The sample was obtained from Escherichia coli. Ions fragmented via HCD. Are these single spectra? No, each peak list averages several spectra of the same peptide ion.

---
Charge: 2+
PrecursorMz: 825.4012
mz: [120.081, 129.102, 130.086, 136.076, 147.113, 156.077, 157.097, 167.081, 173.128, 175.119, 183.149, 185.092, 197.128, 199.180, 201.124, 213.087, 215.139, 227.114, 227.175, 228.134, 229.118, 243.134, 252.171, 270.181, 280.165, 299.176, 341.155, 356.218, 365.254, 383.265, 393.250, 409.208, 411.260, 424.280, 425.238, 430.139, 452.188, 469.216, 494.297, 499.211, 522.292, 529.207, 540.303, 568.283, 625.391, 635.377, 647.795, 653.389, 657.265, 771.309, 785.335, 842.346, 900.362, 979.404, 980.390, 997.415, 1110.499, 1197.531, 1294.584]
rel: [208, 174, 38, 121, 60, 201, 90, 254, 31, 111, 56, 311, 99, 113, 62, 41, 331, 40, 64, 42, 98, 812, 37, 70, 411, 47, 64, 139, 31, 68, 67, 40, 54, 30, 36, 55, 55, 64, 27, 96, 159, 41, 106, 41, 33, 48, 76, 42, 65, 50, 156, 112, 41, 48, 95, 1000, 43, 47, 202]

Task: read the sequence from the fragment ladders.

Precursor at m/z 825.4012 and 2+, hence neutral mass 1648.788 Da.

Series: y; read from: C-terminus; start: water plus a proton (19.018):
y1 156.077: +137.059 = H
y2 227.114: +71.037 = A
y3 341.155: +114.041 = N
y4 469.216: +128.061 = Q
y5 568.283: +99.067 = V
y7 785.335: +217.052 = tentatively C + N, order unknown
y8 900.362: +115.027 = D
y9 997.415: +97.053 = P
y10 1110.499: +113.084 = L/I
y11 1197.531: +87.032 = S
y12 1294.584: +97.053 = P
Spacing between the final y ion and MH+: 355.21 = a gap of unknown composition

Take a proton (1.007) as the start and read the b series from the N-terminus:
b2 243.134: +242.127 = tentatively E + L/I, or K + N, order unknown
b3 356.218: +113.084 = L/I
b5 540.303: +184.085 = tentatively P + S, order unknown
b6 653.389: +113.086 = L/I

Together the steps give <gap 242.127>LPSLPD<gap 217.052>VQNAH, with each open stretch written as its mass. I and L are not distinguished.

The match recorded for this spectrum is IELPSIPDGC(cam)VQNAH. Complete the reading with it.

IE weighs 242.127, for the gap of 242.127.
GC(cam) weighs 217.052, for the gap of 217.052.
Peptide mass: 1648.788 Da (calculated).

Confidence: 99%
Fragment ions: {"y1": 156.077, "y2": 227.114, "y3": 341.155, "y4": 469.216, "y5": 568.283, "y7": 785.335, "y8": 900.362, "y9": 997.415, "y9 2+": 499.211, "y10": 1110.499, "y11": 1197.531, "y12": 1294.584, "y12 2+": 647.795, "b2": 243.134, "b3": 356.218, "b5": 540.303, "b6": 653.389, "y4-NH3": 452.188, "y9-H2O": 979.404, "y9-NH3": 980.390, "b5-H2O": 522.292, "b6-H2O": 635.377, "a2": 215.139, "a6": 625.391, "internal PS-CO": 157.097, "internal PS-H2O": 167.081, "internal SI-CO": 173.128, "internal PS": 185.092, "internal SI": 201.124, "internal PD": 213.087, "internal VQ": 228.134, "internal LPSI": 411.260, "internal PDGC(cam)": 430.139, "internal PDGC(cam)V": 529.207, "internal PDGC(cam)VQ": 657.265}